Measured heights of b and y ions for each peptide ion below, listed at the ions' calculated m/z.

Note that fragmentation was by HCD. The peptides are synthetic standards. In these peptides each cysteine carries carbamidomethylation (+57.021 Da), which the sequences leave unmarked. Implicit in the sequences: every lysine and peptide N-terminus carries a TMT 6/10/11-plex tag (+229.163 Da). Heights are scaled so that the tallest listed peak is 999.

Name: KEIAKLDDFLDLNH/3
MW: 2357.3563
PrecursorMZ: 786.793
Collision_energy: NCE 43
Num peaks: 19
156.077 999 y1
270.120 150 y2
294.218 30 b1^2
358.739 60 b2^2
383.204 20 y3
415.281 20 b3^2
450.800 20 b4^2
498.231 20 y4
587.428 110 b1
629.429 90 b5^2
685.971 30 b6^2
716.471 110 b2
743.484 180 b7^2
800.997 400 b8^2
829.555 50 b3
874.532 60 b9^2
900.592 60 b4
931.074 40 b10^2
988.587 180 b11^2

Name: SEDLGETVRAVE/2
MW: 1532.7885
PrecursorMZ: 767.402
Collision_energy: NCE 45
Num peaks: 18
148.060 80 y1
247.129 50 y2
317.202 190 b1
446.245 200 b2
474.267 80 y4
561.272 999 b3
573.336 90 y5
608.822 140 b9^2
644.341 30 b10^2
674.356 340 b4
731.377 410 b5
803.426 10 y7
860.420 509 b6
961.468 160 b7
973.531 340 y9
1060.536 40 b8
1088.558 70 y10
1217.601 20 y11

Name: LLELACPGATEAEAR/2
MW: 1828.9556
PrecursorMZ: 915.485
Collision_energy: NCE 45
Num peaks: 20
175.119 589 y1
246.156 559 y2
343.254 999 b1
375.199 40 y3
446.236 210 y4
456.338 490 b2
575.278 50 y5
585.381 919 b3
676.326 20 y6
698.465 370 b4
747.363 20 y7
769.502 270 b5
804.385 40 y8
901.437 70 y9
929.533 80 b6
1061.468 20 y10
1083.607 10 b8
1132.505 30 y11
1245.589 30 y12
1487.716 10 y14

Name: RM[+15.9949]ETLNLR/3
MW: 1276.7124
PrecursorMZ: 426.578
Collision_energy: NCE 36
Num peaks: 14
175.119 999 y1
193.639 353 b1^2
258.169 15 y4^2
288.203 230 y2
331.678 46 b3^2
382.202 77 b4^2
402.246 968 y3
438.744 46 b5^2
495.766 169 b6^2
515.330 953 y4
552.308 46 b7^2
616.378 584 y5
745.420 292 y6
990.524 31 b6

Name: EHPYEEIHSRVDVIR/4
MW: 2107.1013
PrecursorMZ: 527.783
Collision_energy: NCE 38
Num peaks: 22
175.119 330 y1
248.639 110 b2^2
288.203 20 y2
297.166 50 b3^2
359.213 669 b1
378.698 30 b4^2
387.271 250 y3
422.754 60 y7^2
443.219 40 b5^2
491.283 160 y8^2
496.272 999 b2
507.740 40 b6^2
538.286 140 y13^3
547.825 200 y9^2
574.620 40 b12^3
593.324 60 b3
601.367 50 y5
612.346 250 y10^2
676.868 569 y11^2
756.388 30 b4
758.399 539 y12^2
806.926 110 y13^2

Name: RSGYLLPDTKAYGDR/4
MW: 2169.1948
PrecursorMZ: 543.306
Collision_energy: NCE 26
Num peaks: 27
175.119 549 y1
193.639 20 b1^2
237.155 30 b2^2
265.666 30 b3^2
347.198 50 b4^2
403.740 100 b5^2
417.889 130 y9^3
455.584 40 y10^3
460.282 519 b6^2
469.766 20 y6^2
508.808 20 b7^2
510.231 20 y4
520.290 999 y7^2
530.325 30 b3
530.652 70 b10^3
554.331 150 b11^3
566.322 859 b8^2
577.804 50 y8^2
581.268 20 y5
608.685 70 b12^3
626.330 609 y9^2
627.693 30 b13^3
666.035 579 b14^3
682.872 50 y10^2
739.414 20 y11^2
806.472 30 b5
919.556 40 b6

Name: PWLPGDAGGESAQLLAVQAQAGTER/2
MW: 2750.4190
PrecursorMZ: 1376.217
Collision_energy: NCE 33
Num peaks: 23
175.119 70 y1
462.231 50 y4
513.302 500 b2
533.268 50 y5
626.386 999 b3
661.326 40 y6
723.439 20 b4
732.363 50 y7
780.461 20 b5
860.422 90 y8
895.488 400 b6
959.490 70 y9
966.525 60 b7
1023.546 30 b8
1030.528 110 y10
1063.527 50 y22^2
1143.612 60 y11
1209.610 30 b10
1256.696 40 y12
1542.823 30 y15
1608.822 30 b14
1721.906 20 b15
1856.946 70 y19

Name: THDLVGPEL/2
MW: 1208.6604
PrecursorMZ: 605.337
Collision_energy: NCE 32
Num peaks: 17
132.102 30 y1
261.145 40 y2
331.218 40 b1
348.698 420 b4^2
358.197 519 y3
398.232 100 b5^2
415.219 390 y4
426.742 270 b6^2
468.277 70 b2
475.269 80 b7^2
514.287 50 y5
539.790 280 b8^2
583.304 669 b3
696.388 749 b4
795.456 999 b5
852.478 609 b6
1078.573 30 b8

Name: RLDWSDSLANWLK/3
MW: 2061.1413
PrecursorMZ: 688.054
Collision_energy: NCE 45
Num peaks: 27
193.639 90 b1^2
250.181 20 b2^2
307.695 859 b3^2
376.276 889 y1
386.271 120 b1
400.734 40 b4^2
444.250 90 b5^2
489.360 659 y2
499.355 60 b2
501.764 999 b6^2
545.280 280 b7^2
588.335 60 y8^2
601.822 60 b8^2
614.382 330 b3
637.341 40 b9^2
675.439 170 y3
694.362 20 b10^2
789.482 80 y4
800.462 50 b4
860.519 60 y5
887.494 40 b5
1002.521 380 b6
1089.553 100 b7
1175.662 30 y8
1202.637 30 b8
1273.674 20 b9
1387.717 30 b10

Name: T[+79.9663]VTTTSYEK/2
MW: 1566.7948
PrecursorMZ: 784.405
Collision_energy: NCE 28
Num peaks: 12
376.276 689 y1
411.184 999 b1
505.318 290 y2
510.253 200 b2
611.300 50 b3
668.382 230 y3
755.414 430 y4
856.461 350 y5
957.509 340 y6
1058.557 609 y7
1157.625 559 y8
1192.534 80 b8

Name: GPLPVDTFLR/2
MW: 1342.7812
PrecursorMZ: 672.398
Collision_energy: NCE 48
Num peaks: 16
175.119 999 y1
287.192 609 b1
288.203 150 y2
384.244 170 b2
435.271 80 y3
497.328 919 b3
536.319 649 y4
594.381 20 b4
651.346 50 y5
693.450 70 b5
750.414 10 y6
808.477 270 b6
847.467 90 y7
909.524 40 b7
960.551 10 y8
1057.604 40 y9

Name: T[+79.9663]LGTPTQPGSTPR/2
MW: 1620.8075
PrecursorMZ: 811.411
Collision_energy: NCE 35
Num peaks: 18
175.119 140 y1
272.172 390 y2
373.219 120 y3
411.184 629 b1
460.251 50 y4
470.746 40 y9^2
517.273 40 y5
524.268 80 b2
581.290 150 b3
614.326 679 y6
682.337 120 b4
742.384 140 y7
843.432 60 y8
940.485 999 y9
1008.496 70 b7
1041.532 120 y10
1098.554 509 y11
1211.638 440 y12

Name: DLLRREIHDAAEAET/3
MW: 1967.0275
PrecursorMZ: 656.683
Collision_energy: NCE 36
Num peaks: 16
120.066 520 y1
249.108 42 y2
345.197 333 b1
442.287 104 b5^2
458.281 42 b2
506.809 125 b6^2
563.351 83 b7^2
571.365 42 b3
631.880 187 b8^2
689.394 999 b9^2
724.912 229 b10^2
760.431 333 b11^2
812.426 83 y14^2
824.952 874 b12^2
860.471 271 b13^2
924.992 167 b14^2

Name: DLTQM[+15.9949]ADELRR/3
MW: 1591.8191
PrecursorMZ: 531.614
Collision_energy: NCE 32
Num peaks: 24
166.114 20 y2^2
175.119 400 y1
222.656 330 y3^2
287.177 999 y4^2
331.220 20 y2
344.690 80 y5^2
345.197 160 b1
380.209 110 y6^2
444.304 40 y3
453.727 40 y7^2
458.281 210 b2
559.329 330 b3
568.280 20 y9^2
573.347 70 y4
624.822 90 y10^2
687.387 619 b4
688.374 220 y5
709.861 180 b10^2
759.411 60 y6
834.423 30 b5
905.460 10 b6
906.446 20 y7
1020.487 110 b7
1149.530 30 b8